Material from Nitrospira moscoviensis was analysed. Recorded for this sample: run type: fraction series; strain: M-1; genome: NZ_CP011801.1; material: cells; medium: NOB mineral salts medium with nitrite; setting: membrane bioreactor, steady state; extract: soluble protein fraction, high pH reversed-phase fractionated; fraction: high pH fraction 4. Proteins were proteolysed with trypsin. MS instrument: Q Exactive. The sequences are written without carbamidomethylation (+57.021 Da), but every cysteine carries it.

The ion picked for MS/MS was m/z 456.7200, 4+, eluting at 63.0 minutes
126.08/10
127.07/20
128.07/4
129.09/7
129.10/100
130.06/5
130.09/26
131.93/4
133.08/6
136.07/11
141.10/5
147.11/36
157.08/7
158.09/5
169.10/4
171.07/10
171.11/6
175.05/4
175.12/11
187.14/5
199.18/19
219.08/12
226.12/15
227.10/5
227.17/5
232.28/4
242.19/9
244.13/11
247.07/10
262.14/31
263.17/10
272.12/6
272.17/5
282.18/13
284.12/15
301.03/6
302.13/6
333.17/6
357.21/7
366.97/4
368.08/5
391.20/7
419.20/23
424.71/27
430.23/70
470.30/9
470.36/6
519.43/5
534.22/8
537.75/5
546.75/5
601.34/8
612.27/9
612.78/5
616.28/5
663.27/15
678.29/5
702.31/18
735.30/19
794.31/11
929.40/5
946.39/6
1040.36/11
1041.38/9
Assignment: LLKDMMEDFRDPADK 99%
Mods: none
Precursor mass error: -4.6 ppm
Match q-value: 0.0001
Source protein: Phosphate transport regulator (NITMOv2_0712, A0A0K2G864)
Protein positions: 28-42
Stretches of unproven order: E7-D8, F9-D11
Interpreted peaks: 147.11 y1, 262.14 y2, 333.17 y3, 430.23 y4, 424.71 y7²⁺, 546.75 y9²⁺, 612.27 y10²⁺, 735.30 y12²⁺, 227.17 b2, 470.30 b4, 601.34 b5, 129.10 y1-H2O, 130.09 y1-NH3, 244.13 y2-H2O, 537.75 y9-H2O²⁺, 199.18 a2, 284.12 DPA internal, 357.21 LKD internal, 419.20 DFR internal, 534.22 DFRD internal